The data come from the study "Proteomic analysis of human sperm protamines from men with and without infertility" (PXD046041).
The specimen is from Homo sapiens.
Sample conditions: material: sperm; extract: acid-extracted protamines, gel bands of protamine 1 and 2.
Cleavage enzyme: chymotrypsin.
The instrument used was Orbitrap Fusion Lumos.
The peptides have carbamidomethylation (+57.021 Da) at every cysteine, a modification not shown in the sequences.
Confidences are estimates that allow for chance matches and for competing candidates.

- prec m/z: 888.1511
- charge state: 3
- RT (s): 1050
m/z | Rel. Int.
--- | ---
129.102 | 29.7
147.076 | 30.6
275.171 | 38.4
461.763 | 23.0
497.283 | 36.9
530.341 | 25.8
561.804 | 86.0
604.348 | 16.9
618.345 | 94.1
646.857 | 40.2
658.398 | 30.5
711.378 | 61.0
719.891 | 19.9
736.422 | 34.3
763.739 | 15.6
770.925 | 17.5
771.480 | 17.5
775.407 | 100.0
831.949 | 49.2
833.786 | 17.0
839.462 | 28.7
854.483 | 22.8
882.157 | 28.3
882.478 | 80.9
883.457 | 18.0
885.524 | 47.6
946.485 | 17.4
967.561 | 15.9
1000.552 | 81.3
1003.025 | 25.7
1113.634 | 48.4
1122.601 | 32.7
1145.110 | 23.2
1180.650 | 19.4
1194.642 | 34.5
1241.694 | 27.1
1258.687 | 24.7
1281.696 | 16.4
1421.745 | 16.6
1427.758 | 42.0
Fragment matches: 147.076 [y1+], 275.171 [y2+], 530.341 [y4+], 658.398 [y5+], 771.480 [y6+], 885.524 [y7+], 1000.552 [y8+], 1113.634 [y9+], 1241.694 [y10+], 1427.758 [y12+], 770.925 [y13++], 736.422 [b6+], 461.763 [b8++], 497.283 [b9++], 1122.601 [b10+], 561.804 [b10++], 618.345 [b11++], 646.857 [b12++], 1421.745 [b13+], 711.378 [b13++], 775.407 [b14++], 831.949 [b15++], 946.485 [b17++], 1003.025 [b18++], 1145.110 [b20++], 1194.642 [b21++], 1258.687 [b22++], 882.478 [p-NH3+++]
Candidate sequences:
* RKKHADSVAELGEQIDNLQRVKQ, near certain, 98%
Modifications: none
Elemental formula: C112H192N38O37
Calculated mass: 2661.4311 Da
Mass error: +0.2 ppm
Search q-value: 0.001